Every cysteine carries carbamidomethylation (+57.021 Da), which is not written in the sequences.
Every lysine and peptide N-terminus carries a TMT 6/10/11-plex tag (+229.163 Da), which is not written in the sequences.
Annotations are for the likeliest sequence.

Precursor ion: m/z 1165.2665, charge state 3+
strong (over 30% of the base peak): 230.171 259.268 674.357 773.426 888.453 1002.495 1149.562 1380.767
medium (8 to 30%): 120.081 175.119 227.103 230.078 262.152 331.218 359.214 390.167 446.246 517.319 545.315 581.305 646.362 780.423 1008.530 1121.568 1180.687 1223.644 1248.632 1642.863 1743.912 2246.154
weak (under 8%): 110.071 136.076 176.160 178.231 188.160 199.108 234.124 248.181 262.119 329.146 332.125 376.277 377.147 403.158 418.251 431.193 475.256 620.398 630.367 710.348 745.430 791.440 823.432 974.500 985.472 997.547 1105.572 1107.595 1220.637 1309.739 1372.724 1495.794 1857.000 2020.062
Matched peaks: 120.081 [Imm-F], 136.076 [Imm-Y], 175.119 [y1], 199.108 [internal-PE-CO], 227.103 [internal-PE], 230.078 [internal-N(+0.98)N], 230.171 [tag ion], 234.124 [internal-NF-CO], 262.119 [internal-NF], 329.146 [internal-VN(+0.98)N], 331.218 [a1], 359.214 [b1], 377.147 [internal-N(+0.98)NF], 390.167 [internal-PEY], 418.251 [a2], 446.246 [b2], 517.319 [a3], 545.315 [b3], 581.305 [y5], 646.362 [y9-H2O++], 674.357 [b4], 710.348 [y6], 745.430 [a5], 773.426 [b5], 823.432 [y7], 888.453 [b6], 974.500 [a7], 985.472 [b7-NH3], 1002.495 [b7], 1121.568 [a8], 1149.562 [b8], 1180.687 [y8], 1220.637 [a9], 1248.632 [b9], 1309.739 [y9], 1380.767 [y10], 1495.794 [y11], 1642.863 [y12], 1743.912 [y13], 1857.000 [y14], 2020.062 [y15], 2246.154 [y17]
Suggested sequence: ESVEVN(+0.98)NFVPEYLTFDAEKLEGTFTR, probability 98%
Chemical formula: C153[13C]8H243N33[15N]2O51 | Theoretical neutral mass: 3492.7706 Da | Error: +2.0 ppm | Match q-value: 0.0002 | Organism: Bacillus subtilis | Order taken from the database: P10-E11, G22-T25

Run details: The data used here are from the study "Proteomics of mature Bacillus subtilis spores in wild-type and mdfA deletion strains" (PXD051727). Organism(s): Bacillus subtilis PY79. Protease: trypsin. Instrument used: Orbitrap Fusion.